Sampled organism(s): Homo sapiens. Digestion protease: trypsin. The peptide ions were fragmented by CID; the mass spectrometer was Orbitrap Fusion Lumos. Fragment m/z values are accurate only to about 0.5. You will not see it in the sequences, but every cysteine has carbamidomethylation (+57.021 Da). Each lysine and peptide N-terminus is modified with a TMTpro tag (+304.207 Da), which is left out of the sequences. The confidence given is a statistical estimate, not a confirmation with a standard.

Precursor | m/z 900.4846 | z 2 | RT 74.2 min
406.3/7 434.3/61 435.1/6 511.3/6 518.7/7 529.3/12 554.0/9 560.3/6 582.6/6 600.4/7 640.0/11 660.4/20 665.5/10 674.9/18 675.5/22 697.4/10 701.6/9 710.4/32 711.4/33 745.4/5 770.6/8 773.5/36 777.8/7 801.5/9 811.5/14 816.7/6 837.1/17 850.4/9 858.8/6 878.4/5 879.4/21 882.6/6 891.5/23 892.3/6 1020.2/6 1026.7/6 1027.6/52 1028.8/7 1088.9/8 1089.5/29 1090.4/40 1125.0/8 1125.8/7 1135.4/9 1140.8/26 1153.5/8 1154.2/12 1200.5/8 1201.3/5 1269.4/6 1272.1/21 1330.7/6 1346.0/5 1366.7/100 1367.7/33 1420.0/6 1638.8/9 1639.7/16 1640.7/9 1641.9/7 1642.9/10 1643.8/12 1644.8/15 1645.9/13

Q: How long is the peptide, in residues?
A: Peptide length = 14 residues.

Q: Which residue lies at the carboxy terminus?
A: R, that is, arginine.

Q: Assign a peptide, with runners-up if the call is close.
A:
#1 EPELPCGLAPAVSR (99%)

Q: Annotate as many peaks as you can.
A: 406.3 (a1), 434.3 (b1), 435.1 (b1 M+1), 511.3 (y5-H2O), 529.3 (y5), 600.4 (y6), 660.4 (b3), 674.9 (y13-H2O²⁺), 745.4 (a4), 770.6 (y8), 773.5 (b4), 891.5 (prec-H2O²⁺), 1027.6 (y10), 1140.8 (y11), 1200.5 (b8), 1366.7 (y13), 1367.7 (y13 M+1)

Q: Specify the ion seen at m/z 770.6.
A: m/z 770.6 is assigned as y8, that is, the last 8 residues (GLAPAVSR), charge 1+.